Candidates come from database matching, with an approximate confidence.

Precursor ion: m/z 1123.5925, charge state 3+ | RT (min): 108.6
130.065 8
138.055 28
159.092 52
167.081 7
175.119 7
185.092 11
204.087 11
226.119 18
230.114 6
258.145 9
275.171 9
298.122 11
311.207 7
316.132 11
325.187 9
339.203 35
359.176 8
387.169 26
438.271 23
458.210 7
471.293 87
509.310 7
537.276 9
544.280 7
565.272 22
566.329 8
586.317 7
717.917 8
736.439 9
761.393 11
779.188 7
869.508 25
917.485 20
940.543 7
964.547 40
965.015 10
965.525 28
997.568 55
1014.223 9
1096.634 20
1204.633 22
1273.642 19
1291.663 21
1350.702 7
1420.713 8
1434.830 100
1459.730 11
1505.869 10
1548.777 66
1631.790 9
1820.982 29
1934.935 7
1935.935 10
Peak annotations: 275.171 y2 +QK, 471.293 y4 +PV, 586.317 y5 +D, 869.508 y8 +GLL, 940.543 y9 +A, 997.568 y10 +G, 1096.634 y11 +V, 1434.830 y15, 717.917 y15²⁺, 1505.869 y16 +A, 1820.982 y19 +PSM, 565.272 b5, 761.393 b7 +PV, 917.485 b9 +GV, 1204.633 b12 +TSV, 1291.663 b13 +S, 1548.777 b15 +WA, 1934.935 b19, 258.145 y2-NH3, 544.280 b11-H2O²⁺, 1273.642 b13-H2O, 1459.730 b14-H2O, 537.276 a5, 167.081 internal PS-H2O, 185.092 internal PS, 226.119 internal APG, 298.122 internal PSM-H2O, 316.132 internal PSM, 325.187 internal PVQ, 339.203 internal PGAL, 387.169 internal APSM, 438.271 internal PGALV, 159.092 immonium W, 1935.935 b19 iso1
Leading candidate: IDQAHPVGVTSVSWAPSMAPGALVGAGLLDPVQK - fairly high, 90%
Elemental formula: C151H242N40O45S
Theoretical neutral mass: 3367.7598 Da
Precursor error: -1.2 ppm
Share of listed intensity explained: 78%
Bond coverage: 15 of 33
Observed mass: 3367.756 Da

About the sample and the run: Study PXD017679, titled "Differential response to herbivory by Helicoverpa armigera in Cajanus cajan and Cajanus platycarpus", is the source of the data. This one is from Cajanus cajan. Experimental condition: material: leaf. Digestion of the proteins employed trypsin. The mass spectrometer used for acquisition was Q Exactive HF.